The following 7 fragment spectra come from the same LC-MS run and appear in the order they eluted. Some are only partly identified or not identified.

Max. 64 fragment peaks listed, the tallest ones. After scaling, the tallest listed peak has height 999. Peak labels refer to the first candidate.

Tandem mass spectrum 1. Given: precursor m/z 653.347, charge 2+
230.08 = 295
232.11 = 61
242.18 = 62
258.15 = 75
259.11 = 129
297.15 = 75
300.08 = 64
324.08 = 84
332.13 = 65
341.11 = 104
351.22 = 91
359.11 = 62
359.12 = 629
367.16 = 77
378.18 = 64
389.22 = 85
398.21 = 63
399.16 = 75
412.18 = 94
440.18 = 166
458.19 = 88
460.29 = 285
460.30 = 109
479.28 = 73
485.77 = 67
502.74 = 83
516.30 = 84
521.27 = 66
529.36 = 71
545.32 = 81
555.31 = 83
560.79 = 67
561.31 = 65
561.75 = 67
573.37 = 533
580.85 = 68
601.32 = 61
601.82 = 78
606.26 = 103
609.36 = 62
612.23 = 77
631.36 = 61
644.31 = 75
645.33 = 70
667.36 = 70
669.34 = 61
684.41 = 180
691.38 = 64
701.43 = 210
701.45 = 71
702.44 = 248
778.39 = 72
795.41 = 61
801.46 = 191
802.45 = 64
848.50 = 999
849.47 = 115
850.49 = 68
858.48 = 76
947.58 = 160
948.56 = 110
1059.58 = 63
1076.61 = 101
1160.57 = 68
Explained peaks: y4 460.29 | y5 573.37 | y6 701.43 | y6²⁺ 351.22 | y7 848.50 | y8 947.58 | y9 1076.61 | b2 230.08 | b3 359.12 | b4 458.19 | y6-NH3 684.41 | y9-NH3 1059.58 | b3-H2O 341.11 | b4-H2O 440.18 | int. FQI 389.22
ID: NDEVFQIGK[Carbamidomethyl]AK (confidence 60%); alternatively NDEVFQIGKAK[Carbamidomethyl] (confidence 10%); alternatively something else (confidence 30%)
The peaks do not settle the modification site.

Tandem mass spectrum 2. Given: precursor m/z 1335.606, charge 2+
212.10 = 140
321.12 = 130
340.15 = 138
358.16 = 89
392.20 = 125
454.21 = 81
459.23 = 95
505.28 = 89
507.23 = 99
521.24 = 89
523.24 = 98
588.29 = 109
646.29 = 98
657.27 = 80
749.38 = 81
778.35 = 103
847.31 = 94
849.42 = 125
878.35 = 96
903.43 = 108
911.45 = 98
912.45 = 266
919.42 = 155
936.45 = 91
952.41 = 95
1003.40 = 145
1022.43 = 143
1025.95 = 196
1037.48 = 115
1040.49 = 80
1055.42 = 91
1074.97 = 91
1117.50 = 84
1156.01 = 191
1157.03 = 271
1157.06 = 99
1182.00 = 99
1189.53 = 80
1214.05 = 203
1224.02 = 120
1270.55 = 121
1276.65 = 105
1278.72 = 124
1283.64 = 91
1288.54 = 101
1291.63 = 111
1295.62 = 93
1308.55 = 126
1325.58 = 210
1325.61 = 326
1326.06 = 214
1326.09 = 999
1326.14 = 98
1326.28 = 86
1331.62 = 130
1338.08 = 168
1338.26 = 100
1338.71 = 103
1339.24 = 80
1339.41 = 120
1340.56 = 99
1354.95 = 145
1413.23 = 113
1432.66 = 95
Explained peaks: y3 392.20 | y4 521.24 | y7 849.42 | y8 936.45 | y9 1037.48 | b3 358.16 | b7 847.31 | b8 1003.40 | y8-NH3 919.42 | b3-H2O 340.15 | precursor-NH3²⁺ 1325.58 | precursor-NH3²⁺ M+1 1326.09
ID: EIDEMNDRLEEAGGATSTQVEMNK as its M+3 isotope (confidence 85%); alternatively something else (confidence 15%)

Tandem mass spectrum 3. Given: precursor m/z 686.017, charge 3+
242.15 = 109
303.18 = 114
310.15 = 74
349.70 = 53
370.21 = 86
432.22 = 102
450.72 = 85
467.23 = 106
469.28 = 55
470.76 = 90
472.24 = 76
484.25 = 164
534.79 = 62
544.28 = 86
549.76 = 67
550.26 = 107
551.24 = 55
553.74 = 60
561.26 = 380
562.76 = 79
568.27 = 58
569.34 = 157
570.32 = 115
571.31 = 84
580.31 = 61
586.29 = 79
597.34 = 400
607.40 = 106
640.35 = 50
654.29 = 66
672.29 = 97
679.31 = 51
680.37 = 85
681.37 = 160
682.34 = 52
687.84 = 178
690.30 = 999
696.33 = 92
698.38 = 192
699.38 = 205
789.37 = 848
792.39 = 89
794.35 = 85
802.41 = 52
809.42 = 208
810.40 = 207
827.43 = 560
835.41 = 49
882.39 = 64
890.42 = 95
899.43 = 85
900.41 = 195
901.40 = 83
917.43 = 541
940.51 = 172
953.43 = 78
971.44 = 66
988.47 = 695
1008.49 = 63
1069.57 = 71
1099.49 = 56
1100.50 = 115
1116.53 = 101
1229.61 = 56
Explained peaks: -
ID: no reliable match

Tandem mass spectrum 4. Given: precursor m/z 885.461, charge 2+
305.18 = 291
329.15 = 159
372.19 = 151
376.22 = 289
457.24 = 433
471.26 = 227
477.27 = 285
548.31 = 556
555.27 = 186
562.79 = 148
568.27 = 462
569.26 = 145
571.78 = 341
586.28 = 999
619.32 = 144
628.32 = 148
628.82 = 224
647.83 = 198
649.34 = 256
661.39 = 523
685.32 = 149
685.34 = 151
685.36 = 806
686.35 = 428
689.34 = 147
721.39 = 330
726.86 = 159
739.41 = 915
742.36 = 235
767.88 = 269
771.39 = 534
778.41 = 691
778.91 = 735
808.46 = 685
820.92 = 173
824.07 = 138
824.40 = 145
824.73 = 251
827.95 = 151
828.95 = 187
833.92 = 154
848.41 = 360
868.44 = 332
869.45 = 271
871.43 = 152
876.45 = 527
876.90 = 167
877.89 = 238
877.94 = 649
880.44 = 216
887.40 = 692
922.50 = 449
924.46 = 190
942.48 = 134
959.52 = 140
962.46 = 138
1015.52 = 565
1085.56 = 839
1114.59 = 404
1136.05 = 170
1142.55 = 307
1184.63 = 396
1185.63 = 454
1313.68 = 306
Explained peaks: y3 305.18 | y4 376.22 | y5 477.27 | y6 548.31 | y7 661.39 | y8 808.46 | y9 922.50 | y10 1085.56 | y11 1184.63 | y15²⁺ 827.95 | b4 471.26 | b5 586.28 | b6 685.36 | b7 848.41 | b8 962.46 | b9²⁺ 555.27 | b5-H2O 568.27 | b5-NH3 569.26 | b12-NH3²⁺ 689.34 | b14-H2O²⁺ 767.88 | precursor-H2O²⁺ 876.45 | int. NKDV 457.24 | y11 M+1 1185.63
ID: DINKDVYNFLATASAK (confidence 75%); alternatively something else (confidence 25%)

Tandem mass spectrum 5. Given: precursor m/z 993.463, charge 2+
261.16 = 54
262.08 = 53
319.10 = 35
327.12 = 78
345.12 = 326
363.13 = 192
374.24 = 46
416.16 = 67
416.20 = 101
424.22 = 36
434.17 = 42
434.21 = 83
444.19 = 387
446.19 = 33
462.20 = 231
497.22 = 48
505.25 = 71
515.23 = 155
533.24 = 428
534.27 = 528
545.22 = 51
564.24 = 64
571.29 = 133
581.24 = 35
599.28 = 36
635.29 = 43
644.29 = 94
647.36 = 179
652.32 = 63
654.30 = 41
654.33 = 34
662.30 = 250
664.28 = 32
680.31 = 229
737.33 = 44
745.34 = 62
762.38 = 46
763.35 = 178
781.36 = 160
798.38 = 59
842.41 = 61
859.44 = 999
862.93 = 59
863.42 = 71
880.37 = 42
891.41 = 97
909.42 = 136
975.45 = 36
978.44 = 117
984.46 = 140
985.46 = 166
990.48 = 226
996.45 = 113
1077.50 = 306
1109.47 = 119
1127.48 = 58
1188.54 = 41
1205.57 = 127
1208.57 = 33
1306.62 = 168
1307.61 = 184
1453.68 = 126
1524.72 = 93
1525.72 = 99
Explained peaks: -
ID: unidentified

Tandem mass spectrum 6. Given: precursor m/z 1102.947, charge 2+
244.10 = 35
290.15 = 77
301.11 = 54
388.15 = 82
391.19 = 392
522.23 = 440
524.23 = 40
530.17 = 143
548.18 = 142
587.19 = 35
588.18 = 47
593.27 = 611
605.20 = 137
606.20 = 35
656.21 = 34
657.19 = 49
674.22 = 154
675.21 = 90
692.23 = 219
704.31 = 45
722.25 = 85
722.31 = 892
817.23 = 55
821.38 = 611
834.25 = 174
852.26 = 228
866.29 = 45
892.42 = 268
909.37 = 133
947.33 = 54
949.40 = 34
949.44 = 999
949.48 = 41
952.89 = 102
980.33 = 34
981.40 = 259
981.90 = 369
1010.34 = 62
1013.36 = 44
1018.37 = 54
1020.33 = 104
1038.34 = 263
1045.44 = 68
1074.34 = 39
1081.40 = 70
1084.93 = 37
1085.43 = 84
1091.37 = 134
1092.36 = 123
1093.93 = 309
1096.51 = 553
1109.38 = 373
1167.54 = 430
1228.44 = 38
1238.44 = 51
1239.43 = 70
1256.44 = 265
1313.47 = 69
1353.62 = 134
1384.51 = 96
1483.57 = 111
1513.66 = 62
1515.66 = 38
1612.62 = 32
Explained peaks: -
ID: not identified

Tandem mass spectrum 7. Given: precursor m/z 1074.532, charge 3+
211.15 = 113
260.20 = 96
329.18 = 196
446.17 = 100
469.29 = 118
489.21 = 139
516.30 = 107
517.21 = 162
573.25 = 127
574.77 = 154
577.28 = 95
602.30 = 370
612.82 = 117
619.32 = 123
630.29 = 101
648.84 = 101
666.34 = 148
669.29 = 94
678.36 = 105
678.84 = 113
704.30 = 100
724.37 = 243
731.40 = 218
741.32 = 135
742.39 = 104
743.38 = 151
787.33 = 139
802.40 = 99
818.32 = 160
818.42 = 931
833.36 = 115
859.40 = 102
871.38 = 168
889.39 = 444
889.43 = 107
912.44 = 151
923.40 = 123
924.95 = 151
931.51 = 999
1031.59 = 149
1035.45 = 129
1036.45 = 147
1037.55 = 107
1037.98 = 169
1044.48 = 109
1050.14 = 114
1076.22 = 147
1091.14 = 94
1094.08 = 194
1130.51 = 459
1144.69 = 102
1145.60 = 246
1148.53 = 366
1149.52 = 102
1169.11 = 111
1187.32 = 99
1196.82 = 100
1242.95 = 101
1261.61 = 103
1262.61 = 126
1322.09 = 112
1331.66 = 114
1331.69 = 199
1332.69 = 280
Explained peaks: y2 260.20 | y6 731.40 | y7 818.42 | y8 931.51 | y10 1145.60 | y11 1331.69 | y11²⁺ 666.34 | y18²⁺ 1037.55 | y19²⁺ 1094.08 | b3 329.18 | b5 573.25 | b8 1035.45 | b9 1148.53 | b10 1261.61 | y13-H2O²⁺ 742.39 | b6-H2O 741.32 | b9-H2O 1130.51 | int. C[Carbamidomethyl]DGI 446.17 | b8 M+1 1036.45 | b10 M+1 1262.61 | y11 M+1 1332.69
ID: TINEN[Deamidated]WEFILIAC[Carbamidomethyl]DGIWDVLSNEEVLK (confidence 85%); alternatively something else (confidence 15%)

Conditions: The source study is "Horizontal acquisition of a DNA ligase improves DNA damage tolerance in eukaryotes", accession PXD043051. Origin (species): Adineta vaga. Sample details: material: whole animal soluble protein extract. Cleaved with trypsin. Instrument | timsTOF Pro.